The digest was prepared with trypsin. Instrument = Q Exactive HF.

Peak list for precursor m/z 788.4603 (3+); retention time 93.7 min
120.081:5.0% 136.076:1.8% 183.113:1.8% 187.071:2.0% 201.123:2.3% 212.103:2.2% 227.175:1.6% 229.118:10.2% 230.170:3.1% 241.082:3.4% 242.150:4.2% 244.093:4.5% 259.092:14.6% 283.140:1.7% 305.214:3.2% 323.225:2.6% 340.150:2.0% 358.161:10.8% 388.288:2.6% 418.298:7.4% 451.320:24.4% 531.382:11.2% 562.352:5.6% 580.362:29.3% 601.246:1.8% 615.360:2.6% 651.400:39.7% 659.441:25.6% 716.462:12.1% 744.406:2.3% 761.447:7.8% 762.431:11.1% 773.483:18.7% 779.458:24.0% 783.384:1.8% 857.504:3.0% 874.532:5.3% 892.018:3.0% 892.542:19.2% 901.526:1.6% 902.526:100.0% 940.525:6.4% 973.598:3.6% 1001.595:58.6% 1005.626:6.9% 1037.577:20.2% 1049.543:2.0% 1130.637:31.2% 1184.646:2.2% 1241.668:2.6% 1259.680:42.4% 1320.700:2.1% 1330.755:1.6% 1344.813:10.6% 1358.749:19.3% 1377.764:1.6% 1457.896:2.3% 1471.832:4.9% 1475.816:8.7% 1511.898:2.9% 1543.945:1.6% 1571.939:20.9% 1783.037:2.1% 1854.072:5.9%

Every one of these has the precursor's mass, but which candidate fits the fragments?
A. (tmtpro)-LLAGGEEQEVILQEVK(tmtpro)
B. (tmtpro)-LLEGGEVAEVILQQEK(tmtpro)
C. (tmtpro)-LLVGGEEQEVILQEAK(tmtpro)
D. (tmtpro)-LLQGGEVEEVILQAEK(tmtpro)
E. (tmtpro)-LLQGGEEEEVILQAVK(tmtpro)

D - (tmtpro)-LLQGGEVEEVILQAEK(tmtpro).

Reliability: 0.99
Fragment assignments:
902.526  b_6
1001.595  b_7
1259.680  b_9
651.400  y_3
1130.637  b_8
580.362  y_2
659.441  b_3
451.320  y_1
779.458  y_4
1358.749  b_10
892.542  y_5
773.483  b_5
259.092  internal-EE
716.462  b_4
531.382  b_2
762.431  y_4-NH3
358.161  internal-EVE
229.118  internal-EV
761.447  y_4-H2O
418.298  b_1
1005.626  y_6
562.352  y_2-H2O
874.532  y_5-H2O
1471.832  b_11
244.093  internal-GGE
242.150  internal-LQ
973.598  a_7
241.082  internal-EE-H2O
305.214  whole tag
1241.668  b_9-H2O
201.123  internal-EV-CO
340.150  internal-EVE-H2O
187.071  internal-GE
1330.755  a_10
227.175  internal-IL